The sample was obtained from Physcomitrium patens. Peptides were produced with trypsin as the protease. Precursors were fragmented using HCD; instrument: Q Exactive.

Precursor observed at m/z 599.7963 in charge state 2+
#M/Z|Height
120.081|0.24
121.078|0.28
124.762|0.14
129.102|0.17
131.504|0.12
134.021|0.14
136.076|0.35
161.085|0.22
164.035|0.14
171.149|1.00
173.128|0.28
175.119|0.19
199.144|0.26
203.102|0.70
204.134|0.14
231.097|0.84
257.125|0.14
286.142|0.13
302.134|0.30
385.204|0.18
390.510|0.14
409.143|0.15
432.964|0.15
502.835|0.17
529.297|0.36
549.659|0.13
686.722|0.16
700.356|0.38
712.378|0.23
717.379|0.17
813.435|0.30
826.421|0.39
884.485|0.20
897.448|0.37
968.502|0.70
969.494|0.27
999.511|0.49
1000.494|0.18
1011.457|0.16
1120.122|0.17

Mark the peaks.
175.119 (y1), 712.378 (y6), 826.421 (y7), 897.448 (y8), 968.502 (y9), 231.097 (b2), 302.134 (b3), 203.102 (a2), 257.125 (internal-AAN), 120.081 (imm(F)), 136.076 (imm(Y))

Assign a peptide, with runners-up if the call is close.
TEAANLGFGYR, 0.99

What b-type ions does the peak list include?
b2 and b3.

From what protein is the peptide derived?
Rhodanese domain-containing protein (LOC112284942, A0A2K1KBU3), residues 256 to 266.

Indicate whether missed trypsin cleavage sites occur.
There are none.

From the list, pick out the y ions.
y1, y6, y7, y8 and y9.